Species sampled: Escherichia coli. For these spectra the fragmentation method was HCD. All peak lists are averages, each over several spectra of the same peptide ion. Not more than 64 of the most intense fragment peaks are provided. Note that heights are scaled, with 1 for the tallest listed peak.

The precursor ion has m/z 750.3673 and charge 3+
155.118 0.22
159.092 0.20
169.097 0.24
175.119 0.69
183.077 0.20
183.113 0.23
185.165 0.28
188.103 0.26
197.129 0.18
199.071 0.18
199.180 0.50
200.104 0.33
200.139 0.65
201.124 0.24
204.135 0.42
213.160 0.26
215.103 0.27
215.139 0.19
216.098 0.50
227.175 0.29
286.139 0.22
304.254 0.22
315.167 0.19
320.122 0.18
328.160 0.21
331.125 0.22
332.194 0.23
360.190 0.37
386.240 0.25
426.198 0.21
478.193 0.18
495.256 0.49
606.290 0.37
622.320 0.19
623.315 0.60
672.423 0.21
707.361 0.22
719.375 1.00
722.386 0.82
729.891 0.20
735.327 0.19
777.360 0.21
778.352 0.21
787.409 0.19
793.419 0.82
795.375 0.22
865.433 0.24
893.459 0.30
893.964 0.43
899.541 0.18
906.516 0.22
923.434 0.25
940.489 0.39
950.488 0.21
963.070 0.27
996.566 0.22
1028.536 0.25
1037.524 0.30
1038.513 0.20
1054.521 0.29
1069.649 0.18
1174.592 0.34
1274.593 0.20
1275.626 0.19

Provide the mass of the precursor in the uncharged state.
A neutral mass of 2248.080 Da follows from (m/z − 1.00728) × 3.

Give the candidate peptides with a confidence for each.
NTDFFGLV(ox)DGLNFAVQYQGK
Posterior probability: 0.99
Alternative assignments: none

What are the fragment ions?
204.14 [y2]; 332.19 [y3]; 495.26 [y4]; 623.32 [y5]; 722.39 [y6]; 793.42 [y7]; 940.49 [y8]; 216.10 [b2]; 331.13 [b3]; 478.19 [b4]; 315.17 [y3-NH3]; 606.29 [y5-NH3]; 199.07 [b2-NH3]; 777.36 [b7-H2O]; 188.10 [a2]; 286.14 [int. DGL]; 778.35 [b7-H2O isotope]

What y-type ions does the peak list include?
y2, y3, y4, y5, y6, y7 and y8.

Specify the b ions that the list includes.
b2, b3 and b4.